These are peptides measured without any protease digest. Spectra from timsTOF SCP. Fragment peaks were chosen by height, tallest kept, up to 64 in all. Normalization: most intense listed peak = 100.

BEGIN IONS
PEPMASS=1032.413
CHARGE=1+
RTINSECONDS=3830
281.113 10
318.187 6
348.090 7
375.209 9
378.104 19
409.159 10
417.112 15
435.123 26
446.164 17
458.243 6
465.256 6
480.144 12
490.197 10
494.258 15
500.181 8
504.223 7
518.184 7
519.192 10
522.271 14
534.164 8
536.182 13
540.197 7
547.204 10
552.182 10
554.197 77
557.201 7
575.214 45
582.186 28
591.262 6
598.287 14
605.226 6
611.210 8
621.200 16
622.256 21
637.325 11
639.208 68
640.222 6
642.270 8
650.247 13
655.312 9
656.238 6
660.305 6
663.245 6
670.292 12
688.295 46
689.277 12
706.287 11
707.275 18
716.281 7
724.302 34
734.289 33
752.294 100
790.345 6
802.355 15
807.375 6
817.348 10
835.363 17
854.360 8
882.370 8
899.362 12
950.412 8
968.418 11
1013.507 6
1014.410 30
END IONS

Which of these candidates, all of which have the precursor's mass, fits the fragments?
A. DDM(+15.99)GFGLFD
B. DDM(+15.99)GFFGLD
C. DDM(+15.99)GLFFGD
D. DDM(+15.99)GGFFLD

DDM(+15.99)GFGLFD, listed as A.

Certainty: 0.99
Peak annotations: y2+ = 281.11, internal FGL = 318.19, internal GFGL = 375.21, b3+ = 378.10, internal M(+15.99)GFG = 409.16, b4-H2O+ = 417.11, b4+ = 435.12, internal FGLF = 465.26, b5-CH4SO+ = 518.18, a5+ = 554.20, b6-CH4SO+ = 575.21, b5+ = 582.19, y5+ = 598.29, a6+ = 611.21, b6-H2O+ = 621.20, b6+ = 639.21, b6+ isotope = 640.22, y6+ = 655.31, b7-CH4SO+ = 688.30, a7+ = 724.30, b7-H2O+ = 734.29, b7+ = 752.29, y7+ = 802.36, b8-CH4SO+ = 835.36, b8+ = 899.36